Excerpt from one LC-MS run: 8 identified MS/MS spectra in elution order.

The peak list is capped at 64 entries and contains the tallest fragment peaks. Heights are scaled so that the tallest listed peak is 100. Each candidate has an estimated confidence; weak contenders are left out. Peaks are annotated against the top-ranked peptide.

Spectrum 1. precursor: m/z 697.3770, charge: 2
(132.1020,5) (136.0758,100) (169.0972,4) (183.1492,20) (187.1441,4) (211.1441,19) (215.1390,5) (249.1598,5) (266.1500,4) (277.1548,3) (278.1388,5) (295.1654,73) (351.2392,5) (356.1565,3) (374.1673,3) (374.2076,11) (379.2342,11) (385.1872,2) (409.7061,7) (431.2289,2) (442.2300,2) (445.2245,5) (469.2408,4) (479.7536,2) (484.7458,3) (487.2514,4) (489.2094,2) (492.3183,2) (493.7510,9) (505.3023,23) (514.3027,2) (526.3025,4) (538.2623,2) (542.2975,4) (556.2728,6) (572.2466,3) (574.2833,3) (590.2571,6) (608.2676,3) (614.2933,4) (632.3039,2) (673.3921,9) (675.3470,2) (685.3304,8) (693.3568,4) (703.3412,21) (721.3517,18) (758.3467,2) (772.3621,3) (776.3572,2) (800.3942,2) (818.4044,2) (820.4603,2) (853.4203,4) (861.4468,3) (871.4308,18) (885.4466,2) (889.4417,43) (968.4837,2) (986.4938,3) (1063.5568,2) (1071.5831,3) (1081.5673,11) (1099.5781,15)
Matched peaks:
132.1020 y(1)
295.1654 y(2)
505.3023 y(4)
673.3921 y(6)
820.4603 y(7)
215.1390 b(2)
487.2514 b(6)
574.2833 b(7)
721.3517 b(8)
818.4044 b(9)
889.4417 b(10)
986.4938 b(11)
1099.5781 b(12)
277.1548 y(2)-H2O
469.2408 b(6)-H2O
556.2728 b(7)-H2O
703.3412 b(8)-H2O
800.3942 b(9)-H2O
871.4308 b(10)-H2O
968.4837 b(11)-H2O
1081.5673 b(12)-H2O
187.1441 a(2)
693.3568 a(8)
861.4468 a(10)
1071.5831 a(12)
169.0972 int. PA
183.1492 int. PI-CO
211.1441 int. PI
266.1500 int. PAP
374.2076 int. PIY
379.2342 int. PAPI
542.2975 int. PAPIY
136.0758 imm Y
ID: LTGSGASFPAPIYL (confidence 0.90)
Modified residues: none
Backbone bonds with an ion: 9 of 13

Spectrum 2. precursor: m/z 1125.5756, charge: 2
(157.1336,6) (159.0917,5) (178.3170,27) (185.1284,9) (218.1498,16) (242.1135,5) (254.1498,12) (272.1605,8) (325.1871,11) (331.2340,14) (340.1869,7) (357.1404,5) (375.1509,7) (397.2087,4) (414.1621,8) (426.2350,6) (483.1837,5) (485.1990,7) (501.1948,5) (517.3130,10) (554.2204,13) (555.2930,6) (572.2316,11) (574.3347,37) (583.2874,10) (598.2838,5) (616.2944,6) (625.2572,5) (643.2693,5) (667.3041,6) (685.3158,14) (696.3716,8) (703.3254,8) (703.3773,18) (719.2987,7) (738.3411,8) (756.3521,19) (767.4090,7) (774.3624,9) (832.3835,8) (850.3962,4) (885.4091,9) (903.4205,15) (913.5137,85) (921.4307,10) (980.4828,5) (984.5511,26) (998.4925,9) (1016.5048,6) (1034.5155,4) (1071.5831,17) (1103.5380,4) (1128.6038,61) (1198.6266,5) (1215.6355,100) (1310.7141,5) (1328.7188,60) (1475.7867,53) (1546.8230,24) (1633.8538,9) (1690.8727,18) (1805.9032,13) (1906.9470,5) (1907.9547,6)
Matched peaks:
218.1498 y(2)
331.2340 y(3)
517.3130 y(4)
574.3347 y(5)
703.3773 y(6)
913.5137 y(8)
984.5511 y(9)
1071.5831 y(10)
1128.6038 y(11)
1215.6355 y(12)
1328.7188 y(13)
1475.7867 y(14)
1546.8230 y(15)
1633.8538 y(16)
1690.8727 y(17)
1805.9032 y(18)
1906.9470 y(19)
185.1284 b(2)
272.1605 b(3)
616.2944 b(7)
703.3254 b(8)
774.3624 b(9)
921.4307 b(10)
1034.5155 b(11)
1310.7141 y(13)-H2O
254.1498 b(3)-H2O
325.1871 b(4)-H2O
426.2350 b(5)-H2O
598.2838 b(7)-H2O
685.3158 b(8)-H2O
756.3521 b(9)-H2O
903.4205 b(10)-H2O
1016.5048 b(11)-H2O
1103.5380 b(12)-H2O
157.1336 a(2)
340.1869 int. PLE
375.1509 int. SATD
397.2087 int. PLEG
583.2874 int. PLEGW
696.3716 int. PLEGWI
159.0917 imm W
1907.9547 y(19) M+1
ID: ALSATDGSAFLSGSAPLEGWIAK picked at isotope +1 (confidence 0.99)
Modified residues: none
Backbone bonds with an ion: 19 of 22

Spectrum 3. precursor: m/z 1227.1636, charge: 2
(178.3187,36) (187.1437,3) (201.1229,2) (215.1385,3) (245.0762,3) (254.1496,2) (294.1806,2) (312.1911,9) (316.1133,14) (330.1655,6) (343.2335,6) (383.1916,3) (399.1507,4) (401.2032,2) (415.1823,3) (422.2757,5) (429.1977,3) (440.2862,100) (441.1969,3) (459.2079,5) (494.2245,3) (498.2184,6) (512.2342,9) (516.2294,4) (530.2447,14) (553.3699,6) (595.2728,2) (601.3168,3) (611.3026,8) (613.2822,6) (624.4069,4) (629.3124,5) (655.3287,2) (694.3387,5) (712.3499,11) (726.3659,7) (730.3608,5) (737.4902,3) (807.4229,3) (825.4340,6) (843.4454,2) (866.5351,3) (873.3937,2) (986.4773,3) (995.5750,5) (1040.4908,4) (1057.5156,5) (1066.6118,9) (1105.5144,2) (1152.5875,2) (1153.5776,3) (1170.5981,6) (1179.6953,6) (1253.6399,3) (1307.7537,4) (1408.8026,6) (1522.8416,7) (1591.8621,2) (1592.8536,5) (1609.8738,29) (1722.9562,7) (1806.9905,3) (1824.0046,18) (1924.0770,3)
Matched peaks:
343.2335 y(3)
440.2862 y(4)
553.3699 y(5)
624.4069 y(6)
737.4902 y(7)
866.5351 y(8)
995.5750 y(9)
1066.6118 y(10)
1179.6953 y(11)
1307.7537 y(12)
1408.8026 y(13)
1522.8416 y(14)
1609.8738 y(15)
1722.9562 y(16)
1824.0046 y(17)
215.1385 b(2)
330.1655 b(3)
459.2079 b(4)
530.2447 b(5)
629.3124 b(6)
730.3608 b(7)
843.4454 b(8)
422.2757 y(4)-H2O
1591.8621 y(15)-H2O
1592.8536 y(15)-NH3
1806.9905 y(17)-NH3
441.1969 b(4)-H2O
512.2342 b(5)-H2O
611.3026 b(6)-H2O
712.3499 b(7)-H2O
825.4340 b(8)-H2O
187.1437 a(2)
601.3168 a(6)
201.1229 int. VT
245.0762 int. DE
294.1806 int. PPV
316.1133 int. DEA
401.2032 int. EAVT
415.1823 int. DEAV
429.1977 int. LDEA
ID: TLDEAVTISNTQLAEELALPPVK picked at isotope +1 (confidence 0.99)
Modified residues: none
Backbone bonds with an ion: 19 of 22

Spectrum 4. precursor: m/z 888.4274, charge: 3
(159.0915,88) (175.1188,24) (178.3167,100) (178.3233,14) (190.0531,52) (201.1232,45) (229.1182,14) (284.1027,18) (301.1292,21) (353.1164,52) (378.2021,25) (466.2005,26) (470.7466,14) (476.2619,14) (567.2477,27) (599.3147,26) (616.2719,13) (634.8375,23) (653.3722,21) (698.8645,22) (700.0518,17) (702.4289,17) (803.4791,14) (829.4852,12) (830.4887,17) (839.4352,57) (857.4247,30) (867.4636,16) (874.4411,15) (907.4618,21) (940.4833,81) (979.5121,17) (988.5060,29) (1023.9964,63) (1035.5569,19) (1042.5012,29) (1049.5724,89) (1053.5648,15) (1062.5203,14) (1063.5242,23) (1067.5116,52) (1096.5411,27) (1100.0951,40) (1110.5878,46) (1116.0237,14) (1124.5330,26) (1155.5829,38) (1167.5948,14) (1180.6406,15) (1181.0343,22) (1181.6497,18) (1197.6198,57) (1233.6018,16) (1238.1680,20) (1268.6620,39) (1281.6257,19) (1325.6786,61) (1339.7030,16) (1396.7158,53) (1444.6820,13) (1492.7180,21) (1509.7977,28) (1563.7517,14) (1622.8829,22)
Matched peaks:
1096.5411 y(9)
1233.6018 y(10)
1492.7180 y(13)
1563.7517 y(14)
874.4411 y(16)^2
1023.9964 y(19)^2
1067.5116 y(20)^2
1124.5330 y(21)^2
229.1182 b(2)
616.2719 b(5)
1116.0237 y(21)-NH3^2
201.1232 a(2)
159.0915 imm W
ID: DIWNSPSDALASTAHYLQSSGWQK picked at isotope +1 (confidence 0.90)
Modified residues: none
Backbone bonds with an ion: 9 of 23

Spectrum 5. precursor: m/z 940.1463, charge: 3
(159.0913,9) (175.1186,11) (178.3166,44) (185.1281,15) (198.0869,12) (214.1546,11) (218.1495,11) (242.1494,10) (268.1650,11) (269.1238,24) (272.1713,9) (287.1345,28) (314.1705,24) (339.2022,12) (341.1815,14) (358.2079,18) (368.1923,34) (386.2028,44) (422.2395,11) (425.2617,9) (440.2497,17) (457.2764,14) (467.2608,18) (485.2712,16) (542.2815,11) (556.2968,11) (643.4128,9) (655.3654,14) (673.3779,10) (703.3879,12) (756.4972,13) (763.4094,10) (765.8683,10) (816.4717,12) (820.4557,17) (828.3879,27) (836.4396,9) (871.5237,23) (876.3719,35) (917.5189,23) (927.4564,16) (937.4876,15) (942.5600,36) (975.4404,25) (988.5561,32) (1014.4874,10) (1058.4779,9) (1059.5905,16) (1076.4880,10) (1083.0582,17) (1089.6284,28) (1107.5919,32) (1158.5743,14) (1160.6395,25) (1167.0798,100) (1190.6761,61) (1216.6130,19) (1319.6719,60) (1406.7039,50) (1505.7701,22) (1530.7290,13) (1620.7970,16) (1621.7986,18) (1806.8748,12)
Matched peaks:
175.1186 y(1)
425.2617 y(3)
673.3779 y(5)
836.4396 y(6)
937.4876 y(7)
1107.5919 y(9)
1319.6719 y(11)
1406.7039 y(12)
1505.7701 y(13)
1620.7970 y(14)
1806.8748 y(15)
1167.0798 y(21)^2
1216.6130 y(22)^2
287.1345 b(4)
386.2028 b(5)
485.2712 b(6)
655.3654 y(5)-H2O
1158.5743 y(21)-NH3^2
198.0869 b(3)-H2O
269.1238 b(4)-H2O
368.1923 b(5)-H2O
467.2608 b(6)-H2O
358.2079 a(5)
457.2764 a(6)
185.1281 int. LA
242.1494 int. GLA
268.1650 int. PGL
339.2022 int. PGLA
440.2497 int. PGLAT
159.0913 imm W
1621.7986 y(14) M+1
ID: GGTAVVPGLATSWDVSPDGLTYTFHLR picked at isotope +1 (confidence 0.99)
Modified residues: none
Backbone bonds with an ion: 14 of 26

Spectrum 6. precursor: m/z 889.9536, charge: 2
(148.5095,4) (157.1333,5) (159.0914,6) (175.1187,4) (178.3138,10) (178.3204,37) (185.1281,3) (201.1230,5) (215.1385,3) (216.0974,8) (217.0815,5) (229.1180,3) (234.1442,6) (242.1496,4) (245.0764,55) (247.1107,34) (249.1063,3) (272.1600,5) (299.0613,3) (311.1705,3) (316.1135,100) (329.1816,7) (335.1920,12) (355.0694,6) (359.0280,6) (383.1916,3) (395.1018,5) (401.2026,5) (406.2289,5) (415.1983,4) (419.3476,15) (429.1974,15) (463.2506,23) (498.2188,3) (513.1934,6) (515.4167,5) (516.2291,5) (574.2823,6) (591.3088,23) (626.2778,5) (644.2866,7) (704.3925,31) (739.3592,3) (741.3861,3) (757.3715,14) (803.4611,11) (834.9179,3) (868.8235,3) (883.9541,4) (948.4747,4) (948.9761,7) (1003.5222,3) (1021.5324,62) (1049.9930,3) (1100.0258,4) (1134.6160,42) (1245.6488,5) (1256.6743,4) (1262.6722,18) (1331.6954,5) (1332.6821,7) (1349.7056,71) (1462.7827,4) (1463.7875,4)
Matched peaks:
234.1442 y(2)
335.1920 y(3)
406.2289 y(4)
463.2506 y(5)
591.3088 y(6)
704.3925 y(7)
803.4611 y(8)
1021.5324 y(10)
1134.6160 y(11)
1262.6722 y(12)
1349.7056 y(13)
1462.7827 y(14)
245.0764 b(2)
316.1135 b(3)
429.1974 b(4)
516.2291 b(5)
644.2866 b(6)
757.3715 b(7)
574.2823 y(6)-NH3
1003.5222 y(10)-H2O
1245.6488 y(12)-NH3
1331.6954 y(13)-H2O
1332.6821 y(13)-NH3
498.2188 b(5)-H2O
626.2778 b(6)-H2O
739.3592 b(7)-H2O
217.0815 a(2)
401.2026 a(4)
157.1333 int. AI-CO
185.1281 int. AI
201.1230 int. IS
216.0974 int. SQ
242.1496 int. QL
272.1600 int. AIS
311.1705 int. ISQ-H2O
329.1816 int. ISQ
1463.7875 y(14) M+1
ID: DEAISQLMSVIQGATSK picked at isotope +1 (confidence 0.99)
Modified residues: none
Backbone bonds with an ion: 13 of 16

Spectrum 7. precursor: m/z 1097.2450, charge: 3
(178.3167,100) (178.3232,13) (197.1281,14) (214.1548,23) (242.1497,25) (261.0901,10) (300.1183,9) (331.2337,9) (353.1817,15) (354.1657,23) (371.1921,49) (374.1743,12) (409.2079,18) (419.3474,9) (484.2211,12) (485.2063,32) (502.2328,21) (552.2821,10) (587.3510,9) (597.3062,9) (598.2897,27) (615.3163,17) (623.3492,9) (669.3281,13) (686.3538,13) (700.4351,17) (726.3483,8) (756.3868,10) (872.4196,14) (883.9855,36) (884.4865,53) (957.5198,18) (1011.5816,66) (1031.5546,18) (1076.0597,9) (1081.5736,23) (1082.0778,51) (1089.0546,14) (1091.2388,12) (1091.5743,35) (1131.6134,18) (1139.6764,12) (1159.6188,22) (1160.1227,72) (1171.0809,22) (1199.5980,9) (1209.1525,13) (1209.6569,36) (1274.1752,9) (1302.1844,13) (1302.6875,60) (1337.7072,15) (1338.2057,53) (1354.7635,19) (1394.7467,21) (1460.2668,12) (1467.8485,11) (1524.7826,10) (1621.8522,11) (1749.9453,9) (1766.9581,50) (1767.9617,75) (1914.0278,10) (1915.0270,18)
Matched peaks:
331.2337 y(3)
587.3510 y(6)
700.4351 y(7)
1011.5816 y(10)
1139.6764 y(11)
1354.7635 y(13)
1467.8485 y(14)
1766.9581 y(17)
883.9855 y(17)^2
1914.0278 y(18)
957.5198 y(18)^2
1081.5736 y(20)^2
1159.6188 y(22)^2
1209.1525 y(23)^2
1302.1844 y(25)^2
1337.7072 y(26)^2
242.1497 b(2)
371.1921 b(3)
502.2328 b(4)
615.3163 b(5)
686.3538 b(6)
872.4196 b(8)
1749.9453 y(17)-NH3
353.1817 b(3)-H2O
354.1657 b(3)-NH3
484.2211 b(4)-H2O
485.2063 b(4)-NH3
597.3062 b(5)-H2O
598.2897 b(5)-NH3
669.3281 b(6)-NH3
726.3483 b(7)-NH3
214.1548 a(2)
1091.2388 precursor-NH3^3
197.1281 int. PV
261.0901 int. EM
300.1183 int. PSD
374.1743 int. LEM
884.4865 y(17)^2 M+1
1082.0778 y(20)^2 M+1
1091.5743 precursor-NH3^3 M+1
1160.1227 y(22)^2 M+1
1209.6569 y(23)^2 M+1
1302.6875 y(25)^2 M+1
1338.2057 y(26)^2 M+1
1767.9617 y(17) M+1
1915.0270 y(18) M+1
ID: QLEMLAGEVGVTFFPSDLSQKPVDIANAAIK picked at isotope +1 (confidence 0.99)
Modified residues: none
Backbone bonds with an ion: 17 of 30

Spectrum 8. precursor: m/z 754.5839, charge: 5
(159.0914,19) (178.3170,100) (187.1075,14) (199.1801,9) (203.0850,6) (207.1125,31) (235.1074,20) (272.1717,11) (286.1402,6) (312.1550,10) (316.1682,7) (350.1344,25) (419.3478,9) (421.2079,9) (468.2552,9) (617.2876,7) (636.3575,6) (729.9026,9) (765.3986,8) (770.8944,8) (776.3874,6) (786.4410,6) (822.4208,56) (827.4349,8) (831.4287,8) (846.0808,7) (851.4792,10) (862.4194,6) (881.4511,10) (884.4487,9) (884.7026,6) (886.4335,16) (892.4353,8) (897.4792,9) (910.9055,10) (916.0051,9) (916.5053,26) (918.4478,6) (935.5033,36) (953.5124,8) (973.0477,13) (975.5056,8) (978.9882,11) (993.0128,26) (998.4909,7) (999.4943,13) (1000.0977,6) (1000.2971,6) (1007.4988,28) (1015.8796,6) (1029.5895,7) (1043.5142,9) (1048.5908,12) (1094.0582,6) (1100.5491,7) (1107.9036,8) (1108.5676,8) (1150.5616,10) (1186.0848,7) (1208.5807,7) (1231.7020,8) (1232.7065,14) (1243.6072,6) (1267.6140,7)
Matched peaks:
272.1717 y(2)
636.3575 y(5)
765.3986 y(6)
822.4208 y(7)
935.5033 y(8)
468.2552 y(8)^2
1048.5908 y(9)
993.0128 y(18)^2
953.5124 y(26)^3
235.1074 b(2)
350.1344 b(3)
892.4353 b(16)^2
1267.6140 b(24)^2
207.1125 a(2)
286.1402 int. ADV
159.0914 imm W
ID: YADVDC[Carbamidomethyl]SVGIHPLDLKPGEAPALDWLLGELNHPR picked at isotope +1 (confidence 0.90)
Modified residues: carbamidomethylation on C6
Backbone bonds with an ion: 11 of 33

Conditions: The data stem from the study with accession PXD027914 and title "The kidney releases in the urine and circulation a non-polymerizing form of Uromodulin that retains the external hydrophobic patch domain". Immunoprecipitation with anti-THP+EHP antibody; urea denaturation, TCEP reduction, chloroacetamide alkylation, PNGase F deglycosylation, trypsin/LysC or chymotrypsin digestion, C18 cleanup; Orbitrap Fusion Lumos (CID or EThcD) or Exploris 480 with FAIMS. Sample conditions: organism: Homo sapiens; method: Orbitrap Fusion Lumos, trypsin digest, EThcD. Protease: trypsin. MS2 fragmentation method: HCD.